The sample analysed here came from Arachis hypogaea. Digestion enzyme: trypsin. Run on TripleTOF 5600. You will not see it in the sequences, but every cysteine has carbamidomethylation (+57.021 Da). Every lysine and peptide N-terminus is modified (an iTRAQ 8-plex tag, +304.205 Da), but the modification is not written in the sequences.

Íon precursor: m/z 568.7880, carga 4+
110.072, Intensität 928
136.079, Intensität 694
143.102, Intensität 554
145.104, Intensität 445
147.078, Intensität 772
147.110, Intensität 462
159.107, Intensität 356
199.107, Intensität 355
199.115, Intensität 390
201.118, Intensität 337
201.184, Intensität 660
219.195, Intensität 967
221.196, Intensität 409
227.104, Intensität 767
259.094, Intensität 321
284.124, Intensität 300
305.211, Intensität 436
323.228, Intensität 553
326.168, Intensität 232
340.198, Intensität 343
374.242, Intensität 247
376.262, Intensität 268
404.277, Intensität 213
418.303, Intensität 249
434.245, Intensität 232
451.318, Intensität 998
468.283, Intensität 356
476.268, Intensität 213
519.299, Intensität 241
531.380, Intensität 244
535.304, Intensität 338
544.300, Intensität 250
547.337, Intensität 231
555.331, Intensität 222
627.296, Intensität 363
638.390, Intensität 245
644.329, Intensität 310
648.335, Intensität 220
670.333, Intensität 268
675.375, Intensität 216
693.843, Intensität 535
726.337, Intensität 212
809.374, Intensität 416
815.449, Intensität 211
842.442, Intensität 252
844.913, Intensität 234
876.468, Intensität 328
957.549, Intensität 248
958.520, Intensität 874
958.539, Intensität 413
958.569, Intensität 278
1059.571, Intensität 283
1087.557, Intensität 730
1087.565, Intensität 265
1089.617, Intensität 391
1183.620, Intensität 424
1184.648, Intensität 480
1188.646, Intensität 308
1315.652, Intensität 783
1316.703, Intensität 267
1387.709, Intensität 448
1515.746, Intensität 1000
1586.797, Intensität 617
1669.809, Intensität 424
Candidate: VDRPADEPMAEATPEIVGA
P(correct): 99%
Chemical formula: C90[13C]7H158N25[15N]O34S | Theoretical neutral mass: 2271.1360 Da | Bond coverage: 9 of 18 | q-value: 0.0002 | Source protein: Small ribosomal subunit protein eS1 (Ahy_A05g024953, A0A444Z7M9) | Protein positions: 243-261 | Protein's organism: Arachis hypogaea
What each peak is: [(147.078, "y2"), (404.277, "b1"), (519.299, "b2"), (958.520, "b6"), (1087.565, "b7"), (1315.652, "b9"), (693.843, "b10++"), (1515.746, "b11"), (1586.797, "b12"), (1669.809, "b13-H2O"), (1059.571, "a7"), (284.124, "PAD internal"), (305.211, "tag ion")]